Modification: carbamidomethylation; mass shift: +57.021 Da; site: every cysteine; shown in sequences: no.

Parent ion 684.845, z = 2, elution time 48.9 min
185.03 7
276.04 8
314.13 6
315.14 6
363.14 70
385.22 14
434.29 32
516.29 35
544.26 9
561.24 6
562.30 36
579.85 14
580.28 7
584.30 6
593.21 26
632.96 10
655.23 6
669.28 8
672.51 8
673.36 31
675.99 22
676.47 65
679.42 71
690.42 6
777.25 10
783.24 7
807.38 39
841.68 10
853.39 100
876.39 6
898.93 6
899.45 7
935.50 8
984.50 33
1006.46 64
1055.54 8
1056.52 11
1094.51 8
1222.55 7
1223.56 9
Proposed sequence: LAEAMYQQASEK
Probability correct: 0.99
Formula: C58H93N15O21S
Intensity explained: 75%
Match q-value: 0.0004
Protein: Chaperone protein DnaK (dnaK, S7VBF7)
Position in protein: 593-604
Protein's organism: Desulfococcus multivorans
Assigned peaks: 185.03: b2, 276.04: y2, 314.13: b3, 363.14: y3, 385.22: b4, 434.29: y4, 516.29: b5, 544.26: y5-H2O, 562.30: y5, 593.21: y10^2, 673.36: y6-NH3, 675.99: prec-H2O^2, 679.42: b6, 690.42: y6, 807.38: b7, 853.39: y7, 935.50: b8, 984.50: y8, 1006.46: b9, 1055.54: y9, 1222.55: b11

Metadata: This one is from Desulfococcus multivorans DSM 2059. Sample details: strain: 1be1 (DSM 2059); material: cells; extract: whole-cell lysate, tryptic digest (soluble proteins, shotgun). The protease used was trypsin. Instrument | Bruker Daltonics amaZon series. Fragment tolerance: 0.5 m/z.